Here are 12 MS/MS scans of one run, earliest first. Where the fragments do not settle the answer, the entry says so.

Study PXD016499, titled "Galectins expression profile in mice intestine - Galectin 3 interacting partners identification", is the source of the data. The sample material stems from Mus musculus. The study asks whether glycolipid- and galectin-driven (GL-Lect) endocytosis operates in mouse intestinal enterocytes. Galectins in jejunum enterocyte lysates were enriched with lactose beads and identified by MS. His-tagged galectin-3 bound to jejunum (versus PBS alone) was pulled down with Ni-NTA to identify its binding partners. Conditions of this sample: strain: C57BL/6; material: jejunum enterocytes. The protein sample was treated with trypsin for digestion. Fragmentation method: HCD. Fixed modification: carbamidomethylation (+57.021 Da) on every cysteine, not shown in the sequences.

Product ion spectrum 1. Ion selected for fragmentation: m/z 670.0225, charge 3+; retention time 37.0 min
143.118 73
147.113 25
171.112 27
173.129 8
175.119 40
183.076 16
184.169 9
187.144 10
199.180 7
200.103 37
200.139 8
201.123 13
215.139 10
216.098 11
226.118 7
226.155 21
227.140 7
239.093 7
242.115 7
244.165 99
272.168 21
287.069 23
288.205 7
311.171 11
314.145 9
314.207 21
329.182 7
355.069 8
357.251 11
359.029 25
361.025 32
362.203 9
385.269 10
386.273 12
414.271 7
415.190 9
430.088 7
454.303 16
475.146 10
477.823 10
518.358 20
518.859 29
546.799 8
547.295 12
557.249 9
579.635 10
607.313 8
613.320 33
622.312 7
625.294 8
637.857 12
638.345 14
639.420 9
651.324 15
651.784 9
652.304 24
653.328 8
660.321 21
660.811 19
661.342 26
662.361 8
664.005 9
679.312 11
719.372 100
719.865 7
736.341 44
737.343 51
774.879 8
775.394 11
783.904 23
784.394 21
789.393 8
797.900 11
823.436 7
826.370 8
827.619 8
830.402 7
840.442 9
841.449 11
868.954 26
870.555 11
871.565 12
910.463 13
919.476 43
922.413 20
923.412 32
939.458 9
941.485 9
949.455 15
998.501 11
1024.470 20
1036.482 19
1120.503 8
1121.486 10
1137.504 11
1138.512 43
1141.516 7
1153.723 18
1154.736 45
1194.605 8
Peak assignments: 147.113 y_1 +K; 244.165 y_2 +P; 357.251 y_3 +L; 454.303 y_4 +P; 639.420 y_6 +GK; 719.372 y_12++; 783.904 y_13++ +E; 840.442 y_14++ +I; 868.954 y_15++ +G; 579.635 y_15+++; 919.476 y_16++ +T; 613.320 y_16+++; 171.112 b_2 +GI; 329.182 b_4 +TG; 226.155 y_2-H2O; 227.140 y_2-NH3; 775.394 y_13-NH3++; 910.463 y_16-H2O++; 311.171 b_4-H2O; 143.118 a_2
Peptide call: GITGIEDKEAW[Dioxidation]HGKPLPK - 80%; or anything else - 20%

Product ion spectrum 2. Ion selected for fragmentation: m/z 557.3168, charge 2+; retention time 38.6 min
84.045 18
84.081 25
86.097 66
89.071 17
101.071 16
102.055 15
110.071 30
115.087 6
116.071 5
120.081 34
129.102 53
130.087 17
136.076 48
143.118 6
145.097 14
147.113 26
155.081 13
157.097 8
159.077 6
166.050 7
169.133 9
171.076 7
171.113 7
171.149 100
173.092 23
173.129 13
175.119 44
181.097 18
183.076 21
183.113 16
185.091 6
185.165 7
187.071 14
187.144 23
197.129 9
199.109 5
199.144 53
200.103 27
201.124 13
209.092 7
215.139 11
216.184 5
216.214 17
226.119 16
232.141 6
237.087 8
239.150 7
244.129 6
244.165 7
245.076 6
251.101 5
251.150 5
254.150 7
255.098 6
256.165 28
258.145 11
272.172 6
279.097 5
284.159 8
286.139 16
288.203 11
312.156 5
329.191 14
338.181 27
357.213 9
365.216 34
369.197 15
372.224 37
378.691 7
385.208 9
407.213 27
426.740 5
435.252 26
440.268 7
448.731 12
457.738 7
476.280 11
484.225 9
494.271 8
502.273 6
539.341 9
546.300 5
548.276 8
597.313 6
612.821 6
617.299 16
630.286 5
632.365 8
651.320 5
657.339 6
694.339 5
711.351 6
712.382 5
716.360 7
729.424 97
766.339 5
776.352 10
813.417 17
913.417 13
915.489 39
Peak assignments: 175.119 y_1 +R; 476.280 y_4 +TVT; 729.424 y_7 +PGV; 365.216 y_7++; 915.489 y_9 +GE; 199.144 b_2 +VV; 256.165 b_3 +G; 385.208 b_4 +E; 171.149 a_2; 357.213 a_4; 254.150 int PGV; 258.145 int GVT; 286.139 int VGE; 84.045 E-H2O immonium; 102.055 E immonium
Peptide call: VVGEPGVTVTR - 99%
Theoretical neutral mass: 1112.6190 Da
Precursor mass error: +0.1 ppm
Backbone bonds with an ion: 5 of 10
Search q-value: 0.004
Protein: Transketolase (Tkt, P40142)

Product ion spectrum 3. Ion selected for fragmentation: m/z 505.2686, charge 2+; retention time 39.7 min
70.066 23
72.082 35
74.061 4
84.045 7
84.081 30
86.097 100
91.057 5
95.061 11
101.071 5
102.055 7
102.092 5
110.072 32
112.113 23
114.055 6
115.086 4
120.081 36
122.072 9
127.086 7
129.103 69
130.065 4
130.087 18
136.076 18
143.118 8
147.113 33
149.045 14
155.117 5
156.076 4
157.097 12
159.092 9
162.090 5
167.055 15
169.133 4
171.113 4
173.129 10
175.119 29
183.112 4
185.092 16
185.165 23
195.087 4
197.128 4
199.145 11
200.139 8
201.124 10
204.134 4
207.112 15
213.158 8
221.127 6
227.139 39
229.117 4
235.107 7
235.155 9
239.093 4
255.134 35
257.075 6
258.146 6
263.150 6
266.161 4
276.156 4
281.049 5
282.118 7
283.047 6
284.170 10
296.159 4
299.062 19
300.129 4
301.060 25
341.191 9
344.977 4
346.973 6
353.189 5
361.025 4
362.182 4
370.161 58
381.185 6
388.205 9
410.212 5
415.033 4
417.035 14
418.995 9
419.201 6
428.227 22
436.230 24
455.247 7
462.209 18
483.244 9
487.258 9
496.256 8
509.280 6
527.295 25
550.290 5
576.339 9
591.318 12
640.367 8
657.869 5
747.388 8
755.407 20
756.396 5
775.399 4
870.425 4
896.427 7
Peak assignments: 147.113 y_1 +K; 284.170 y_2 +H; 341.191 y_3 +G; 428.227 y_4 +S; 527.295 y_5 +V; 640.367 y_6 +I; 755.407 y_7 +D; 870.425 y_8 +D; 255.134 b_2 +[Delta:H(2)C(2)]-ID; 370.161 b_3 +D; 483.244 b_4 +I; 129.103 y_1-H2O; 130.087 y_1-NH3; 266.161 y_2-H2O; 410.212 y_4-H2O; 509.280 y_5-H2O; 112.113 a_1; 227.139 a_2; 455.247 a_4; 496.256 parent-H2O++; 282.118 int SGH; 72.082 V immonium; 84.081 K-NH3 immonium; 86.097 L/I immonium; 110.072 H immonium
Peptide call: [Delta:H(2)C(2)]-IDDIVSGHK - 90%
Theoretical neutral mass: 1008.5240 Da
Precursor mass error: -1.3 ppm
Backbone bonds with an ion: 8 of 8
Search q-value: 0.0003
Protein: T-complex protein 1 subunit gamma (Cct3, P80318)

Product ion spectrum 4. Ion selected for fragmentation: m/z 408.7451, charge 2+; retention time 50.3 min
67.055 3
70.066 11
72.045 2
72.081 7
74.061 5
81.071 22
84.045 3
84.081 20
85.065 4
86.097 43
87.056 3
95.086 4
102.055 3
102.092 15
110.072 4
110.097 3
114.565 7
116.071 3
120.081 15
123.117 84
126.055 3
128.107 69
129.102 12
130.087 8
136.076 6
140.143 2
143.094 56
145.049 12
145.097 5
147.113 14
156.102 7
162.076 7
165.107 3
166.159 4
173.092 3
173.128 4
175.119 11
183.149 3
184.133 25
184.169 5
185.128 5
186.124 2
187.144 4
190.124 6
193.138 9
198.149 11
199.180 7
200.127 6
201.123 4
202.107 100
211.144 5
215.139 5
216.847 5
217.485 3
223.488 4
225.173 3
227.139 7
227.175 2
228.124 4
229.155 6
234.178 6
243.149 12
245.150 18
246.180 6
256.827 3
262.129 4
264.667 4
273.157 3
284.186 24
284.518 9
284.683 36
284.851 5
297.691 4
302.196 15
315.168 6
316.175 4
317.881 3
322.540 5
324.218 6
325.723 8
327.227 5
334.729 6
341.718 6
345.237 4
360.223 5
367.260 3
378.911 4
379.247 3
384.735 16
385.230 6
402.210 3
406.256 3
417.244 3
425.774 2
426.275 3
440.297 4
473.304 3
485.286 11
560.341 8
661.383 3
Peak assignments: 147.113 y_1 +K; 246.180 y_2 +V; 360.223 y_3 +N; 473.304 y_4 +L; 560.341 y_5 +S; 661.383 y_6 +T; 156.102 b_1 +[Acetyl]-L; 129.102 y_1-H2O; 130.087 y_1-NH3; 128.107 a_1; 229.155 a_2; 72.081 V immonium; 74.061 T immonium; 84.081 K-NH3 immonium; 86.097 L/I immonium; 87.056 N immonium
Peptide call: [Acetyl]-LTSLNVK - 75%; or anything else - 25%

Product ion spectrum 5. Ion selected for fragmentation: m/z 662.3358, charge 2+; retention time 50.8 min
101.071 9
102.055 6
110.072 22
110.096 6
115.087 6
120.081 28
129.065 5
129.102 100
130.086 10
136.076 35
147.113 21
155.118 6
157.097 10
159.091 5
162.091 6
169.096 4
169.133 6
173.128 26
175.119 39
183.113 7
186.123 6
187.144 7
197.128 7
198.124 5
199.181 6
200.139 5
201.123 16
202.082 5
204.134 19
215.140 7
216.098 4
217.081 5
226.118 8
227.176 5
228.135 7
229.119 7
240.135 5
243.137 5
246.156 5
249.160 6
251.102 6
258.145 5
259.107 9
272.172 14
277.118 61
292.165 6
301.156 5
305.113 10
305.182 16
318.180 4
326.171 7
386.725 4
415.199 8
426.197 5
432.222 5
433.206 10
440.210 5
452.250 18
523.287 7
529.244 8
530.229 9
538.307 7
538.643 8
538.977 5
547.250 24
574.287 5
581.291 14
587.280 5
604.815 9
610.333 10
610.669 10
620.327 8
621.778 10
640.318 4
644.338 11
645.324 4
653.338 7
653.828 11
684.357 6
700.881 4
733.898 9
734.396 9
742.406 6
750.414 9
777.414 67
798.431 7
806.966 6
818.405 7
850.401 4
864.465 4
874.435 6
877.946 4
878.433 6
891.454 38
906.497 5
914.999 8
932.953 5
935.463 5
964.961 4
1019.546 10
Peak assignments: 147.113 y_1 +K; 204.134 y_2 +G; 305.182 y_3 +T; 452.250 y_4 +F; 581.291 y_5 +E; 777.414 y_7 +PV; 891.454 y_8 +N; 1019.546 y_9 +K; 305.113 b_2 +[Delta:H(2)C(2)]-DY; 433.206 b_3 +K; 547.250 b_4 +N; 129.102 y_1-H2O; 130.086 y_1-NH3; 186.123 y_2-H2O; 874.435 y_8-NH3; 415.199 b_3-H2O; 529.244 b_4-H2O; 530.229 b_4-NH3; 277.118 a_2; 326.171 int PVE; 440.210 int NPVE; 574.287 int PVEFT; 102.055 E immonium; 120.081 F immonium; 136.076 Y immonium
Peptide call: [Delta:H(2)C(2)]-DYKNPVEFTGK - 80%; or anything else - 20%

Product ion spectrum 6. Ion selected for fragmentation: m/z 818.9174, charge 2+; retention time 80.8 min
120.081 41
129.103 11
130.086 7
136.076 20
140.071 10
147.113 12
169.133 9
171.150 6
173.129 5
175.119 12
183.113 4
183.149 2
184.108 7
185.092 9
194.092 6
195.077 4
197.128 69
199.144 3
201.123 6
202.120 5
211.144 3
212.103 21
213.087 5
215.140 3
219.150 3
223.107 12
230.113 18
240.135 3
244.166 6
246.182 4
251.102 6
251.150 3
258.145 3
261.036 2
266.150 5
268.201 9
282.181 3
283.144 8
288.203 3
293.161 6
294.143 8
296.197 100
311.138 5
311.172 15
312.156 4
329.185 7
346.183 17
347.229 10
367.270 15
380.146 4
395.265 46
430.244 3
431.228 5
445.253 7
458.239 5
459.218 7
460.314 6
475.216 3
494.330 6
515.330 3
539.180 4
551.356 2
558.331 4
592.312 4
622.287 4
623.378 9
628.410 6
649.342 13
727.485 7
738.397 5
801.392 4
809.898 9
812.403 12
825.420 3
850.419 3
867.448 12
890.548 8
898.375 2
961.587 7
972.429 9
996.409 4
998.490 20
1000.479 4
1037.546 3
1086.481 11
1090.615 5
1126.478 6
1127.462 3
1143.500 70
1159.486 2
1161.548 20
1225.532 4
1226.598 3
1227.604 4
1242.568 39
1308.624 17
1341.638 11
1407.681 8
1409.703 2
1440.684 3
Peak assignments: 175.119 y_1 +R; 346.183 y_3 +GN; 445.253 y_4 +V; 592.312 y_5 +F; 649.342 y_6 +G; 812.403 y_7 +Y; 972.429 y_8 +C; 1086.481 y_9 +N; 1143.500 y_10 +G; 1242.568 y_11 +V; 1341.638 y_12 +V; 197.128 b_2 +[Delta:H(2)C(2)]-IG; 296.197 b_3 +V; 395.265 b_4 +V; 494.330 b_5 +V; 551.356 b_6 +G; 825.420 b_8 +NC; 1126.478 y_10-NH3; 1225.532 y_11-NH3; 169.133 a_2; 268.201 a_3; 367.270 a_4; 171.150 int VV-CO; 199.144 int VV; 120.081 F immonium; 136.076 Y immonium
Peptide call: [Delta:H(2)C(2)]-IGVVVGNCYGFVGNR - 90%
Theoretical neutral mass: 1635.8191 Da
Precursor mass error: +0.7 ppm
Backbone bonds with an ion: 12 of 14
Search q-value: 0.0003
Protein: Peroxisomal bifunctional enzyme (Ehhadh, Q9DBM2)

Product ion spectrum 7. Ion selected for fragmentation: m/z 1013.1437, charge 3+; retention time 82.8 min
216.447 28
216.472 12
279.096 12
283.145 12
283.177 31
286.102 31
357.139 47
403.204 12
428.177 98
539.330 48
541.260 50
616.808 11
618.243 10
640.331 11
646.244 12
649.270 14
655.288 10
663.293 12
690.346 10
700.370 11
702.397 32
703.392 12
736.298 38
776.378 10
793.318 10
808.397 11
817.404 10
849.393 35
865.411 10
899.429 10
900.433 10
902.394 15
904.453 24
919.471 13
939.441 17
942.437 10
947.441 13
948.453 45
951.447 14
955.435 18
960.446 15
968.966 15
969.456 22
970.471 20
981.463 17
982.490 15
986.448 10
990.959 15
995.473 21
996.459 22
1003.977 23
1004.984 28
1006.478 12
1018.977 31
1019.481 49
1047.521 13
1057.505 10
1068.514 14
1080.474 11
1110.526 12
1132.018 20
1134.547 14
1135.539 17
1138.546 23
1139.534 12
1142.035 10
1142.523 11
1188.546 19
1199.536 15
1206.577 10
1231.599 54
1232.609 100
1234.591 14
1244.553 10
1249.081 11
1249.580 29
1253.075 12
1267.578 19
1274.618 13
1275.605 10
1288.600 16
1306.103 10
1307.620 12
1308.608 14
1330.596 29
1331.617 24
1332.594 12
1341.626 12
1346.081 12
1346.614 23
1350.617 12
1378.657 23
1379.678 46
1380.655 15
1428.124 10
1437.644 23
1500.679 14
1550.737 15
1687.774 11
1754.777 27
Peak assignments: 539.330 y_5; 702.397 y_6 +Y; 904.453 y_8 +SD; 1138.546 y_10 +SF; 1267.578 y_11 +E; 1754.777 y_15; 970.471 y_17++ +GK; 1018.977 y_18++ +P; 1068.514 y_19++ +V; 1142.035 y_20++ +M[Oxidation]; 1199.536 y_21++ +D; 1249.081 y_22++ +V; 286.102 b_3 +[Delta:H(2)C(2)]-SGD; 357.139 b_4 +A; 428.177 b_5 +A; 541.260 b_6 +I; 640.331 b_7 +V; 902.394 b_9 +DM[Oxidation]; 1380.655 b_14; 1249.580 y_11-H2O; 283.177 int PGK; 1019.481 y_18++ iso1
Peptide call: [Delta:H(2)C(2)]-SGDAAIVDM[Oxidation]VPGKPMCVESFSDYPPLGR - 90%
Theoretical neutral mass: 3036.4031 Da
Precursor mass error: +2.0 ppm
Backbone bonds with an ion: 16 of 27
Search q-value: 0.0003
Protein: Elongation factor 1-alpha 1 (Eef1a1, P10126)

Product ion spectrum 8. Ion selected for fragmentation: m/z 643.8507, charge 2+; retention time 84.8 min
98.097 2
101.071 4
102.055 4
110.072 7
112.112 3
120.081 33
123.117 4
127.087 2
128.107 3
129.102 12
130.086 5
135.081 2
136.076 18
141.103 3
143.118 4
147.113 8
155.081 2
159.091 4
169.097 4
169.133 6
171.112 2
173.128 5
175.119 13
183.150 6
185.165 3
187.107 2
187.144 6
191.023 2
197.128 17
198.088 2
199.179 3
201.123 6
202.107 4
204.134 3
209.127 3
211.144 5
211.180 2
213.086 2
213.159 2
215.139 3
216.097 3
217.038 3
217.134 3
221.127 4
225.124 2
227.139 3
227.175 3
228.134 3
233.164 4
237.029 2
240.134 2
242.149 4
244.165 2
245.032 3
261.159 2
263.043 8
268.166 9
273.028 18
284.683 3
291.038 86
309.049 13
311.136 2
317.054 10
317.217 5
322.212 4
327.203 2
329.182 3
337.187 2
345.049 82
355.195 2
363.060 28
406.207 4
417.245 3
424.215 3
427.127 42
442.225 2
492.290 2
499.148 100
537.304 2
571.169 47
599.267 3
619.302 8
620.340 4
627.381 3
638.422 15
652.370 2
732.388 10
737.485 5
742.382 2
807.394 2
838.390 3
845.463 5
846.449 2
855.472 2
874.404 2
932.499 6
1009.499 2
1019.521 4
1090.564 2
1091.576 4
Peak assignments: 175.119 y_1 +R; 417.245 y_3 +IE; 619.302 y_5 +SD; 732.388 y_6 +L; 845.463 y_7 +L; 932.499 y_8 +S; 1019.521 y_9 +S; 1090.564 y_10 +A; 197.128 b_2 +[Delta:H(2)C(2)]-IG; 268.166 b_3 +A; 355.195 b_4 +S; 442.225 b_5 +S; 337.187 b_4-H2O; 424.215 b_5-H2O; 537.304 b_6-H2O; 112.112 a_1; 169.133 a_2; 327.203 a_4; 102.055 E immonium
Peptide call: [Delta:H(2)C(2)]-IGASSLLSDIER - 35%; or anything else - 65%

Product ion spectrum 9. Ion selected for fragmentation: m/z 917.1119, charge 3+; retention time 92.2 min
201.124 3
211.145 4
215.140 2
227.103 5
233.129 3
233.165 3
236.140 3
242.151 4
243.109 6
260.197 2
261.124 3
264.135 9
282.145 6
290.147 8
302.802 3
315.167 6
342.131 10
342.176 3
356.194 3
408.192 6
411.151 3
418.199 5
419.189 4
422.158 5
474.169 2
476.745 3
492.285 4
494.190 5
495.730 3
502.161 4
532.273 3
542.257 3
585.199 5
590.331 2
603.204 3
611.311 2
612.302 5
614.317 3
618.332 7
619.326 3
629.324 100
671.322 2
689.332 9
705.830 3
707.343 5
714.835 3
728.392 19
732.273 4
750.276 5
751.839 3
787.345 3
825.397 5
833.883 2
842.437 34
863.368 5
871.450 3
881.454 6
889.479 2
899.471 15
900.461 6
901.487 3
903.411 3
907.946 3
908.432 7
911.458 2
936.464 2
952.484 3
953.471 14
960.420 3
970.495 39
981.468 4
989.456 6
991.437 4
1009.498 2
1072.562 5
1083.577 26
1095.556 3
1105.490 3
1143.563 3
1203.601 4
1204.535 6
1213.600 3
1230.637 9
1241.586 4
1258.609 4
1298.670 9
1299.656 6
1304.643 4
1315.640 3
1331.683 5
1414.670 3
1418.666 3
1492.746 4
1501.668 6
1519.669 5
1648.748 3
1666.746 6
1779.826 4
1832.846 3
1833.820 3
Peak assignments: 290.147 y_2 +DR; 419.189 y_3 +E; 532.273 y_4 +L; 629.324 y_5 +P; 315.167 y_5++; 728.392 y_6 +V; 842.437 y_7 +N; 970.495 y_8 +Q; 1083.577 y_9 +I; 1230.637 y_10 +F; 1331.683 y_11 +T; 1832.846 y_15; 707.343 b_5; 1143.563 b_9; 1258.609 b_10 +D; 1519.669 b_12 +CT; 1666.746 b_13 +F; 833.883 b_13++; 1779.826 b_14 +I; 611.311 y_5-H2O; 612.302 y_5-NH3; 952.484 y_8-H2O; 953.471 y_8-NH3; 476.745 y_8-H2O++; 282.145 b_2-H2O; 542.257 b_4-H2O; 689.332 b_5-H2O; 899.471 b_7-H2O; 900.461 b_7-NH3; 1241.586 b_10-NH3; 1501.668 b_12-H2O; 751.839 b_12-NH3++; 1648.748 b_13-H2O; 211.145 int PI; 227.103 int PE; 233.129 int PY-CO; 242.151 int IQ; 243.109 int QN; 261.124 int PY; 342.131 int PED; 342.176 int QNV; 356.194 int IQN; 408.192 int PYF; 502.161 int PEDC; 603.204 int PEDCT; 618.332 int PYFPI; 750.276 int PEDCTF
Peptide call: [Acetyl]-EKPYFPIPEDCTFIQNVPLEDR - 85%; or anything else - 15%
Theoretical neutral mass: 2748.3105 Da
Precursor mass error: +1.2 ppm
Backbone bonds with an ion: 14 of 21
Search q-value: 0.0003
Protein: Heterogeneous nuclear ribonucleoprotein U (Hnrnpu, Q8VEK3)

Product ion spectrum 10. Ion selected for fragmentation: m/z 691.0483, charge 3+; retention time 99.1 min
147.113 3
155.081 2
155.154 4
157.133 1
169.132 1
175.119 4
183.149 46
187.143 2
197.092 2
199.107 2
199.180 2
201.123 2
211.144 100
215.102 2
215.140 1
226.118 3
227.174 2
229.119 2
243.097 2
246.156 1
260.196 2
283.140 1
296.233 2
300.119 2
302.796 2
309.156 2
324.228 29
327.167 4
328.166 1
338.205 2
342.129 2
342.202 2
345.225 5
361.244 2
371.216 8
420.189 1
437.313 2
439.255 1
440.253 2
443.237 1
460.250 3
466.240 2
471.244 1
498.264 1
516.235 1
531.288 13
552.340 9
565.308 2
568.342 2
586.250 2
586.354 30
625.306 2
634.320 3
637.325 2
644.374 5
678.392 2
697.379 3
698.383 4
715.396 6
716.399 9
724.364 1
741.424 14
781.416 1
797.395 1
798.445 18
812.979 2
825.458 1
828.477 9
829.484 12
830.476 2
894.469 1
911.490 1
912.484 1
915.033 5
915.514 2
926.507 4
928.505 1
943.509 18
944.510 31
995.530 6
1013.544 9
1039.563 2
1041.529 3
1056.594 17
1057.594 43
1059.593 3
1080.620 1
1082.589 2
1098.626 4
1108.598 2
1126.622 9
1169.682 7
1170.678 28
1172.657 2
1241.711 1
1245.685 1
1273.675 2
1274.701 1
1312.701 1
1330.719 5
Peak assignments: 175.119 y_1 +R; 246.156 y_2 +A; 345.225 y_3 +V; 460.250 y_4 +D; 531.288 y_5 +A; 644.374 y_6 +I; 741.424 y_7 +P; 371.216 y_7++; 798.445 y_8 +G; 678.392 y_13++; 812.979 y_15++ +LR; 915.033 y_17++ +GF; 243.097 b_2 +[Acetyl]-EA; 300.119 b_3 +G; 912.484 b_8; 1013.544 b_9 +T; 1126.622 b_10 +I; 1273.675 b_11 +F; 1330.719 b_12 +G; 781.416 y_8-NH3; 894.469 b_8-H2O; 995.530 b_9-H2O; 498.264 b_9-H2O++; 1108.598 b_10-H2O; 1312.701 b_12-H2O; 215.102 a_2; 1098.626 a_10
Peptide call: [Acetyl]-EAGFLRPVTIFGPIADVAR - 85%; or anything else - 15%
Theoretical neutral mass: 2070.1262 Da
Precursor mass error: -1.5 ppm
Backbone bonds with an ion: 15 of 18
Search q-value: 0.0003
Protein: Tight junction protein 1 (Tjp1, P39447)

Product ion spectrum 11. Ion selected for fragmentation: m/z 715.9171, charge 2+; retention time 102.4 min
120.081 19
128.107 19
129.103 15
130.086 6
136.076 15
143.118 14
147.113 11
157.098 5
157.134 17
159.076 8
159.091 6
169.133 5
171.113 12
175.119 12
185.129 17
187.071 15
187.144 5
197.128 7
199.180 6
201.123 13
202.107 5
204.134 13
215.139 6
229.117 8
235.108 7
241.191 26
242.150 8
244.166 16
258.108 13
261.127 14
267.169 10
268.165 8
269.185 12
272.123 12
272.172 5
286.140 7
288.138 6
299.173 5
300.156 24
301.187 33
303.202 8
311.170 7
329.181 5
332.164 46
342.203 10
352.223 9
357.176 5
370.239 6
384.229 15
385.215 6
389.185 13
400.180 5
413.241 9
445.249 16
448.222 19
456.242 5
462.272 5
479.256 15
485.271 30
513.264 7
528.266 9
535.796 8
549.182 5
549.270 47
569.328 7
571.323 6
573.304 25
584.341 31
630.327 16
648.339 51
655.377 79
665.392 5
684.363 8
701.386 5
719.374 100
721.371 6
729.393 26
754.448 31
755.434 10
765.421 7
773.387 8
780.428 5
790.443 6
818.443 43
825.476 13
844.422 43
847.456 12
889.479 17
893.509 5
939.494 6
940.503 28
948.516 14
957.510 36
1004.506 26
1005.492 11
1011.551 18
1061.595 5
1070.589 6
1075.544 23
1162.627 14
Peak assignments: 147.113 y_1 +K; 790.443 y_7; 847.456 y_8 +G; 948.516 y_9 +T; 1061.595 y_10 +L; 1162.627 y_11 +T; 269.185 b_2 +[Acetyl]-II; 370.239 b_3 +T; 129.103 y_1-H2O; 130.086 y_1-NH3; 573.304 y_11-NH3++; 352.223 b_3-H2O; 128.107 a_1; 241.191 a_2; 120.081 F immonium
Peptide call: [Acetyl]-IITLTGPTNAIFK - 35%; or anything else - 65%

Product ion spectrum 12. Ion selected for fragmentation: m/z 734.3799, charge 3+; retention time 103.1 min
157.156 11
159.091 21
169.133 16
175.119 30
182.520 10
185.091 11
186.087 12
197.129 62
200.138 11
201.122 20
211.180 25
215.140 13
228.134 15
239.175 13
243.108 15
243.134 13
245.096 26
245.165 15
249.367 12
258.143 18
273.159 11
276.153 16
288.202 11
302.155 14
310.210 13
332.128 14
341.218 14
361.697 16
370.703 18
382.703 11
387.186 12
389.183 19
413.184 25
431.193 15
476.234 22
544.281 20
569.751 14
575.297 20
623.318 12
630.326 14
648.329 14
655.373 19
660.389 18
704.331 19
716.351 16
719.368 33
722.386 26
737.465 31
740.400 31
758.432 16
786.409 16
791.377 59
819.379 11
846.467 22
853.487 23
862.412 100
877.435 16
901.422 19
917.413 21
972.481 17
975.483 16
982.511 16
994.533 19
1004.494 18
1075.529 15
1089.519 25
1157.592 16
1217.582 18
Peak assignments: 276.153 y_2 +EK; 476.234 y_4 +AE; 575.297 y_5 +V; 791.377 y_7 +SE; 862.412 y_8 +A; 975.483 y_9 +I; 1217.582 y_12 +GAN; 197.129 b_2 +[Delta:H(2)C(2)]-LG; 310.210 b_3 +I; 740.400 b_7; 853.487 b_8 +L; 258.143 y_2-H2O; 387.186 y_3-H2O; 623.318 b_6-H2O; 722.386 b_7-H2O; 169.133 a_2; 243.108 int GAN; 302.155 int LMG; 332.128 int PM[Oxidation]S; 431.193 int PM[Oxidation]SV; 544.281 int PM[Oxidation]SVL
Peptide call: [Delta:H(2)C(2)]-LGIPM[Oxidation]SVLMGANIASEVAEEK - 85%; or anything else - 15%
Theoretical neutral mass: 2200.1119 Da
Precursor mass error: +2.7 ppm
Backbone bonds with an ion: 11 of 20
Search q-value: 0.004
Protein: Glycerol-3-phosphate dehydrogenase [NAD(+)], cytoplasmic (Gpd1, P13707)